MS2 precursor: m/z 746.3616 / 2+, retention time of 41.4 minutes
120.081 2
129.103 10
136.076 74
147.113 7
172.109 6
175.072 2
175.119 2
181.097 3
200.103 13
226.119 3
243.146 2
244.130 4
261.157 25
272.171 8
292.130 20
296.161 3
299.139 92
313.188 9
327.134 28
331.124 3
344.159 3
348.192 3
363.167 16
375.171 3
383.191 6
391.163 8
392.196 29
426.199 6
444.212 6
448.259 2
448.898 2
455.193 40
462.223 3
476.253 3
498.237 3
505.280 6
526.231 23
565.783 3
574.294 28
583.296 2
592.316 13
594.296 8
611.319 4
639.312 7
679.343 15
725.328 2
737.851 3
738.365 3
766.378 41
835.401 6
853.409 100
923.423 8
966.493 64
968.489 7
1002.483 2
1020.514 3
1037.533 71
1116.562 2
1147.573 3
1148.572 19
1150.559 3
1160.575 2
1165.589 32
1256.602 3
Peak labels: y1 +K 147.11, y2 +N 261.16, y3 +M 392.20, y4 +I 505.28, y5 +S 592.32, y6 +S 679.34, y7 +S 766.38, y8 +S 853.41, y9 +L 966.49, y10 +A 1037.53, y11 +Q 1165.59, y11^2 583.30, b2 +YY 327.13, b3 +Q 455.19, b4 +A 526.23, b5 +L 639.31, y1-18 129.10, y2-18 243.15, y2-17 244.13, y3-17 375.17, y8-18 835.40, y11-18 1147.57, y11-17 1148.57, a2 299.14, a4 498.24, a5 611.32, parent-17^2 737.85, internal QA-28 172.11, internal SS 175.07, internal QA 200.10, internal YQ 292.13, internal QAL 313.19, internal YQA 363.17, internal YQAL 476.25, Y immonium 136.08
Suggested sequence: YYQALSSSSIMNK - 0.99
Chemical formula: C65H102N16O22S
Calculated mass: 1490.7075 Da
Mass error: +0.7 ppm
Matched intensity: 85%
From protein: Tropomodulin-1 (TMOD1, P28289)
Position in protein: 146-158
Precursor neutral mass: 1490.709 Da

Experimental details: Species: Homo sapiens. MS2 fragmentation method: HCD.